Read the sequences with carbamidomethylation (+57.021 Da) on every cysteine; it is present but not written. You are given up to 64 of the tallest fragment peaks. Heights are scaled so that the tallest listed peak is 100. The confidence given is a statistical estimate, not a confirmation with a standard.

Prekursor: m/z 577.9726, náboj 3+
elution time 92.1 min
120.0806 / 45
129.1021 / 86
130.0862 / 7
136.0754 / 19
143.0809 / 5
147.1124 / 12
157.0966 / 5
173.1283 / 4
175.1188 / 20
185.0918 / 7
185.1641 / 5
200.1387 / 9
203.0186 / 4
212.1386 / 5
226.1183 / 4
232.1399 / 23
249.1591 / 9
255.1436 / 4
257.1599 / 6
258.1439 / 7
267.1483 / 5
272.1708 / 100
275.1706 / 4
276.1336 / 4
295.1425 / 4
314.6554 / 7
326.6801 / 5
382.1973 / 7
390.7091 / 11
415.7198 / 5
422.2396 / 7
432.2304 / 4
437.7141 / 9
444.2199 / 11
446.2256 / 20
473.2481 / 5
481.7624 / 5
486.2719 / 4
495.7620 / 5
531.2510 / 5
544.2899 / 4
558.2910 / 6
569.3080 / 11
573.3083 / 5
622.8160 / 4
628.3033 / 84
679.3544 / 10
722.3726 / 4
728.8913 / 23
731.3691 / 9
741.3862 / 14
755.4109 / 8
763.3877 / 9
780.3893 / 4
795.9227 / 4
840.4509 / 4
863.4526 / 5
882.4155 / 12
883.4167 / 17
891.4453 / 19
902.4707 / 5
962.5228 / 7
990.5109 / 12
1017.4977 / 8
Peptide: AAKGSATKDFSVFFQK (confidence 99%)
Modified residues: none
Elemental formula: C80H122N20O23
Calculated monoisotopic mass: 1730.8992 Da
Precursor mass error: -1.8 ppm
Intensity explained: 30%
Bonds covered: 11 of 15
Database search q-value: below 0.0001
Measured neutral mass: 1730.896 Da
Stretches of unproven order: G4-A6, S11-V12
Annotation:
120.0806 / 45 "imm. F"
129.1021 / 86 "y1-H2O+"
130.0862 / 7 "y1-NH3+"
136.0754 / 19 "none"
143.0809 / 5 "b2+"
147.1124 / 12 "y1+"
157.0966 / 5 "none"
173.1283 / 4 "none"
175.1188 / 20 "none"
185.0918 / 7 "none"
185.1641 / 5 "none"
200.1387 / 9 "none"
203.0186 / 4 "none"
212.1386 / 5 "none"
226.1183 / 4 "none"
232.1399 / 23 "none"
249.1591 / 9 "none"
255.1436 / 4 "none"
257.1599 / 6 "y2-H2O+"
258.1439 / 7 "y2-NH3+"
267.1483 / 5 "none"
272.1708 / 100 "none"
275.1706 / 4 "y2+"
276.1336 / 4 "none"
295.1425 / 4 "none"
314.6554 / 7 "none"
326.6801 / 5 "none"
382.1973 / 7 "none"
390.7091 / 11 "none"
415.7198 / 5 "b9++"
422.2396 / 7 "y3+"
432.2304 / 4 "none"
437.7141 / 9 "none"
444.2199 / 11 "none"
446.2256 / 20 "none"
473.2481 / 5 "none"
481.7624 / 5 "none"
486.2719 / 4 "b6+"
495.7620 / 5 "none"
531.2510 / 5 "none"
544.2899 / 4 "none"
558.2910 / 6 "none"
569.3080 / 11 "y4+"
573.3083 / 5 "y9++"
622.8160 / 4 "none"
628.3033 / 84 "none"
679.3544 / 10 "none"
722.3726 / 4 "y13-H2O++"
728.8913 / 23 "none"
731.3691 / 9 "y13++"
741.3862 / 14 "none"
755.4109 / 8 "y6+"
763.3877 / 9 "none"
780.3893 / 4 "none"
795.9227 / 4 "none"
840.4509 / 4 "none"
863.4526 / 5 "none"
882.4155 / 12 "none"
883.4167 / 17 "none"
891.4453 / 19 "none"
902.4707 / 5 "y7+"
962.5228 / 7 "none"
990.5109 / 12 "none"
1017.4977 / 8 "y8+"

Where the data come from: The study's record names Homo sapiens and Mus musculus. For digestion, trypsin was used. Tandem mass spectra were obtained on Q Exactive.